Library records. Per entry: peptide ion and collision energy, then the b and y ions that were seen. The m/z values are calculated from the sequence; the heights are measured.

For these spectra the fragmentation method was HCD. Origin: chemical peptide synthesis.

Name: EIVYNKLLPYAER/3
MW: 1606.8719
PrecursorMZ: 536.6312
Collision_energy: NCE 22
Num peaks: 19
243.134 9 b2
318.161 68 y5++
342.202 2 b3
374.703 4 y6++
375.199 6 y3
430.747 4 b7++
431.245 1 y7++
487.289 2 b8++
495.293 2 y8++
538.262 8 y4
552.314 7 y9++
633.846 25 y10++
635.315 100 y5
683.380 43 y11++
747.404 2 b6
748.399 6 y6
860.488 11 b7
861.483 7 y7
973.572 7 b8

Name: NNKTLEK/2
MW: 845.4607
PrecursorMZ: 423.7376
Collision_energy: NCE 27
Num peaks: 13
147.113 100 y1
229.093 34 b2
276.155 33 y2
309.695 5 y5++
357.188 10 b3
366.716 86 y6++
389.239 24 y3
458.236 13 b4
490.287 97 y4
571.320 12 b5
618.382 91 y5
700.362 29 b6
732.425 45 y6

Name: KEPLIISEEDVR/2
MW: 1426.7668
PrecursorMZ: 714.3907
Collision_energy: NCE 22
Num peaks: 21
175.119 5 y1
258.145 20 b2
274.187 95 y2
389.214 4 y3
468.282 8 b4
518.257 4 y4
581.366 21 b5
585.822 91 y10++
647.299 4 y5
650.343 28 y11++
694.450 10 b6
734.332 36 y6
781.482 2 b7
847.416 45 y7
910.524 1 b8
960.500 21 y8
1073.584 4 y9
1154.594 65 b10
1170.636 100 y10
1253.662 2 b11
1299.679 13 y11

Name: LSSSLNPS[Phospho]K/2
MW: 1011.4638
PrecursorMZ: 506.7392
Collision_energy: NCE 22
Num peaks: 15
147.113 6 y1
201.123 76 b2
288.155 1 b3
375.187 4 b4
406.681 6 y7++
411.164 21 y3
450.197 4 y8++
488.271 5 b5
525.207 16 y4
602.314 10 b6
638.291 13 y5
725.323 20 y6
812.355 100 y7
866.366 3 b8
899.387 47 y8

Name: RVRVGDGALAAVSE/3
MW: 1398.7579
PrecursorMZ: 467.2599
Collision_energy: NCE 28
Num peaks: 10
148.060 21 y1
235.092 43 y2
334.161 1 y3
342.201 6 b6++
462.772 4 b9++
498.291 23 b10++
533.809 100 b11++
583.344 71 b12++
626.860 19 b13++
1066.612 1 b11

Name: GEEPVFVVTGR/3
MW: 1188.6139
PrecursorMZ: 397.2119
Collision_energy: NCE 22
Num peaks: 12
175.119 8 y1
187.071 62 b2
316.114 10 b3
333.188 30 y3
413.167 9 b4
432.257 100 y4
437.761 25 y8++
512.235 27 b5
531.325 45 y5
659.304 49 b6
678.393 37 y6
758.372 9 b7

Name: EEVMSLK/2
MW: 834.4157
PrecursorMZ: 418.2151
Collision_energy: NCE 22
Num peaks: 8
147.113 17 y1
259.092 9 b2
260.197 15 y2
289.173 26 y5++
347.229 100 y3
478.269 98 y4
577.338 61 y5
706.380 5 y6

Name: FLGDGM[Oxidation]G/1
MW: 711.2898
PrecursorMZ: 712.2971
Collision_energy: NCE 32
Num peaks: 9
223.075 100 y2
261.160 95 b2
280.096 100 y3
318.181 24 b3
395.123 22 y4
433.208 51 b4
452.145 92 y5
565.229 51 y6
637.265 16 b6

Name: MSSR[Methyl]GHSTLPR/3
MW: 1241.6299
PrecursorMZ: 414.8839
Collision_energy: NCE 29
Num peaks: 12
175.119 5 y1
219.080 1 b2
272.172 10 y2
335.658 9 b6++
379.174 4 b7++
385.256 8 y3
486.303 16 y4
512.786 18 y9++
556.302 100 y10++
573.336 24 y5
670.309 5 b6
767.416 4 y7

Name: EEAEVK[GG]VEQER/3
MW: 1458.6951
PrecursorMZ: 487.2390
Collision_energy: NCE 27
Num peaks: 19
175.119 11 y1
259.092 10 b2
281.135 2 y4++
304.162 12 y2
330.130 3 b3
330.669 5 y5++
432.220 54 y3
451.738 62 y6++
459.172 4 b4
501.272 40 y7++
558.241 3 b5
561.263 100 y4
565.794 3 y8++
601.312 17 y9++
643.299 2 b10++
660.331 67 y5
665.833 1 y10++
902.469 6 y6
1001.537 2 y7

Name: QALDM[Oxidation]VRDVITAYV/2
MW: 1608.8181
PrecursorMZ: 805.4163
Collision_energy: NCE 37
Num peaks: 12
118.086 6 y1
200.103 42 b2
281.150 100 y2
313.187 21 b3
428.214 9 b4
473.227 18 b8++
522.761 12 b9++
579.303 12 b10++
945.446 18 b8
1044.514 27 b9
1157.598 21 b10
1329.683 15 b12